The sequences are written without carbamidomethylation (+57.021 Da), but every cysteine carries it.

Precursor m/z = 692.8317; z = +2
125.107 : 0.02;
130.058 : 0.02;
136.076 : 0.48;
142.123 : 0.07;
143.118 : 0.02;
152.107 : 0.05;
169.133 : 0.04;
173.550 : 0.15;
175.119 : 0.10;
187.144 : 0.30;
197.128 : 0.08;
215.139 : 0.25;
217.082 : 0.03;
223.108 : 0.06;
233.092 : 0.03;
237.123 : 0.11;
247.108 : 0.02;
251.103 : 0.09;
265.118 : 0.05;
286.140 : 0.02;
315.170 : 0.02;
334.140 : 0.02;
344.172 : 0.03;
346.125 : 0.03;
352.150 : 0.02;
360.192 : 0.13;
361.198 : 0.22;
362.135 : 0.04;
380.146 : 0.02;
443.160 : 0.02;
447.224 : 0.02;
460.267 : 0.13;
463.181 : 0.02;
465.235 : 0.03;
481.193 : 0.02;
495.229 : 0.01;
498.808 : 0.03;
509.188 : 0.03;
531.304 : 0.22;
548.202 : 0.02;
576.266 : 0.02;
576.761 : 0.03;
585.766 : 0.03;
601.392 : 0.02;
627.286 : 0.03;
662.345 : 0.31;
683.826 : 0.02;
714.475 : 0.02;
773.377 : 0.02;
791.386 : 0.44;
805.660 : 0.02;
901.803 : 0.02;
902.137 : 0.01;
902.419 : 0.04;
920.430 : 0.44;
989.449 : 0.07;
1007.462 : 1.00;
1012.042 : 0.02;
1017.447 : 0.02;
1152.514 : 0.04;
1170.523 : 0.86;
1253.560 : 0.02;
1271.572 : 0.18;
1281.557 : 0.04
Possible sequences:
1. LTYSEEMAVWR (very high, 99%)
PTMs: none | Chemical formula: C62H93N15O19S | Calculated monoisotopic mass: 1383.6493 Da | Error: -0.3 ppm | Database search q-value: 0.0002 | Organism: Mus musculus | Neutral mass: 1383.649 Da
Labelled peaks:
- y1, 175.119
- y2, 361.198
- y3, 460.267
- y4, 531.304
- y5, 662.345
- y6, 791.386
- y7, 920.430
- y8, 1007.462
- y9, 1170.523
- y9^2, 585.766
- y10, 1271.572
- b2, 215.139
- b4, 465.235
- y2-17, 344.172
- y6-18, 773.377
- y7-18, 902.419
- y8-18, 989.449
- y8-18^2, 495.229
- y9-18, 1152.514
- y9-18^2, 576.761
- y10-18, 1253.560
- y10-18^2, 627.286
- b2-18, 197.128
- b3-18, 360.192
- b4-18, 447.224
- b5-18, 576.266
- a2, 187.144
- parent-18^2, 683.826
- int SE, 217.082
- int YS-28, 223.108
- int YS-18, 233.092
- int TY-28, 237.123
- int TY-18, 247.108
- int YS, 251.103
- int TY, 265.118
- int TYS-18, 334.140
- int SEE, 346.125
- int TYS, 352.150
- int YSE-18, 362.135
- int YSE, 380.146
- int TYSE, 481.193
- int YSEE, 509.188
- Imm-Y, 136.076

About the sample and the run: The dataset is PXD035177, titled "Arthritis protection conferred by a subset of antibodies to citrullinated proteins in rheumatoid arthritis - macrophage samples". This sample is of Mus musculus origin. LPS-stimulated macrophage membrane/cytosolic protein extract immunoprecipitated with biotinylated antibodies on streptavidin beads; DTT/iodoacetamide, trypsin digestion, C18 desalting; nanoLC C18 50 cm, 80 min gradient, Orbitrap Fusion Lumos. Conditions of this sample: material: macrophage protein extract; treatment: LPS stimulation overnight; dose: 500 ng/ml LPS; extract: immunoprecipitation with biotinylated monoclonal antibody. Digestion was done with trypsin. Precursors were fragmented using HCD; instrument: Orbitrap Fusion Lumos.